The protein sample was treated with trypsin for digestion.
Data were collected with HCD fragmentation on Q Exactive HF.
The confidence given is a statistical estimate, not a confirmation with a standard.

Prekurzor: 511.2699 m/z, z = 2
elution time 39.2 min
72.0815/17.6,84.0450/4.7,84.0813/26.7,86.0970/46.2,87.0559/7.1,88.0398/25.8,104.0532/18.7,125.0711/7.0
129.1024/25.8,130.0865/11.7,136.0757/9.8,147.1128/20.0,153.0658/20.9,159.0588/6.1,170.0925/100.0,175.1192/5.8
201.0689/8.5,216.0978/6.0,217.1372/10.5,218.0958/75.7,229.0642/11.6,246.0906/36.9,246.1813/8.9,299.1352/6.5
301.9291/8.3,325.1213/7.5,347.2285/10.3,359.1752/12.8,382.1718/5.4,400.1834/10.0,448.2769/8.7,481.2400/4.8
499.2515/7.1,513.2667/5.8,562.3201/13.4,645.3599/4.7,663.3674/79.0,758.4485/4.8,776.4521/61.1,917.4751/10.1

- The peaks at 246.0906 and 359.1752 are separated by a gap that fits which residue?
  Gap of 113.0846 observed, consistent with residue mass 113.0841 for leucine or isoleucine (L/I).

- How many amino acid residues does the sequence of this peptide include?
  9 residues in total.

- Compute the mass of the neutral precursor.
  It is 1020.525 Da, since (m/z − 1.00728) × 2 gives that value.

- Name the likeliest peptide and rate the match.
  NMITNTTVK 0.99

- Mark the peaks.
  147.1128 y1+
246.1813 y2+
347.2285 y3+
448.2769 y4+
562.3201 y5+
663.3674 y6+
776.4521 y7+
246.0906 b2+
359.1752 b3+
129.1024 y1-H2O+
130.0865 y1-NH3+
645.3599 y6-H2O+
758.4485 y7-H2O+
229.0642 b2-NH3+
87.0559 a1+
218.0958 a2+
216.0978 internal TN
72.0815 immonium V
84.0813 immonium K-NH3
86.0970 immonium L/I
104.0532 immonium M

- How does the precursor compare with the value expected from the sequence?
  From the calculated m/z, 511.2710, an error of -2.1 ppm follows.